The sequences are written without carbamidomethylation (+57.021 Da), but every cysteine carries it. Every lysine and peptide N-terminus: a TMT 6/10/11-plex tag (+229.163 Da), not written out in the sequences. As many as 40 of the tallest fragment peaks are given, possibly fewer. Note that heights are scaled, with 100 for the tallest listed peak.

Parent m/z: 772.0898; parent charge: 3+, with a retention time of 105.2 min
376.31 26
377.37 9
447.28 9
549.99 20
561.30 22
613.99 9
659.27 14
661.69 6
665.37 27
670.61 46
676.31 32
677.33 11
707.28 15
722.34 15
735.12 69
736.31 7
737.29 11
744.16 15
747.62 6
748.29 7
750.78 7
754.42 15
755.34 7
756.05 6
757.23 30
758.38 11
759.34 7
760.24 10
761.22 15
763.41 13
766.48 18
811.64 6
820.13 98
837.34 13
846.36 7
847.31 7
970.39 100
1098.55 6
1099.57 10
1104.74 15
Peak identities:
376.31: y1 +K
447.28: y2 +A
561.30: y3 +N
676.31: y4 +D
846.36: y6 +AV
665.37: y10^2+
1098.55: b8
549.99: b8^2+
613.99: b9^2+ +Q
670.61: b10^2+ +L
735.12: b11^2+ +E
820.13: b13^2+ +AV
970.39: b16^2+ +DNA
659.27: y4-NH3
377.37: y1 isotope
677.33: y4 isotope
Assignment: APELSEEIQLEAVDNAK - 0.90
Molecular formula: C95[13C]8H170N22[15N]2O35
Monoisotopic mass: 2313.2470 Da
Mass error: +0.3 ppm
Cleavages seen: 9 of 16
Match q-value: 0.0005
Organism: Mus musculus
Measured neutral mass: 2313.248 Da
Stretches of unproven order: A1-E7, A12-V13

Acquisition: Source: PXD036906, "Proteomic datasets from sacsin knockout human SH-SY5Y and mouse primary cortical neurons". Sample: Mus musculus. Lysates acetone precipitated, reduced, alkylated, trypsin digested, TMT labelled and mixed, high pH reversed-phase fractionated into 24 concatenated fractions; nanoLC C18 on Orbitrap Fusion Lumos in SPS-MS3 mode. Digestion enzyme: trypsin. The spectra were recorded with CID fragmentation. Fragment masses are of low resolution, good to about 0.5 m/z.